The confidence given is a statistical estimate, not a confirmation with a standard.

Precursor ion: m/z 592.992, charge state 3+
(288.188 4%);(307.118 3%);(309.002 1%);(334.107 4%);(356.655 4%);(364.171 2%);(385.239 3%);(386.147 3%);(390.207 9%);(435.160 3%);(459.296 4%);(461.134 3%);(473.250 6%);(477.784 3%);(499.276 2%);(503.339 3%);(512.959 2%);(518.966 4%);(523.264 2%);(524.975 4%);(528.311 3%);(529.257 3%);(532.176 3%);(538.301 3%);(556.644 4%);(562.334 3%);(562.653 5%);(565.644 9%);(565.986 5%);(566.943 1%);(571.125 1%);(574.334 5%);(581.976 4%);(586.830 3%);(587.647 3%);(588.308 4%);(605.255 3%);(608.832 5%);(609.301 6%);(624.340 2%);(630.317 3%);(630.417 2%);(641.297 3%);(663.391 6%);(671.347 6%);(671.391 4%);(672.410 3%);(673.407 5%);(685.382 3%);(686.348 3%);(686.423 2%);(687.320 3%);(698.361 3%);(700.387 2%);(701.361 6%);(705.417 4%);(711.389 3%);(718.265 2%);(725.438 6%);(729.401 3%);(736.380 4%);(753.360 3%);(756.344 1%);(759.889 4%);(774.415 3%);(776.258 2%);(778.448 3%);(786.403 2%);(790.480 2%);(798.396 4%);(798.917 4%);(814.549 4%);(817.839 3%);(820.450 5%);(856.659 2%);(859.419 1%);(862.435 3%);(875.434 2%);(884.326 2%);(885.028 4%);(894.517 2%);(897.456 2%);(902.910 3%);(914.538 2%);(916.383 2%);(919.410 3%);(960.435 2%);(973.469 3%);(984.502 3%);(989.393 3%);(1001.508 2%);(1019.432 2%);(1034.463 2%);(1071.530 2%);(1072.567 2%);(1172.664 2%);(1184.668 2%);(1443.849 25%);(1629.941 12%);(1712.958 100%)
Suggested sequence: M[+15.9949]GETSGRLDAIKEILK 90%
Mods: oxidation on M1; Calculated monoisotopic mass: 1775.9451 Da; Explained intensity: 15%; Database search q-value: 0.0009; Order not fixed by the main ion series: S5-D9, K12-K16
Fragment annotation:
| m/z | ion |
|---|---|
| 630.417 | y(5) |
| 814.549 | y(7) |
| 1443.849 | y(13) |
| 524.975 | y(14)^3+ |
| 1629.941 | y(15) |
| 334.107 | b(3) |
| 435.160 | b(4) |
| 1034.463 | b(10) |
| 663.391 | y(12)-NH3^2+ |
| 778.448 | y(14)-NH3^2+ |

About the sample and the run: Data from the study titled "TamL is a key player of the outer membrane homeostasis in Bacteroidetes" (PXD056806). The specimen is from Flavobacterium johnsoniae. The digestion used trypsin. Spectra were acquired on timsTOF Pro.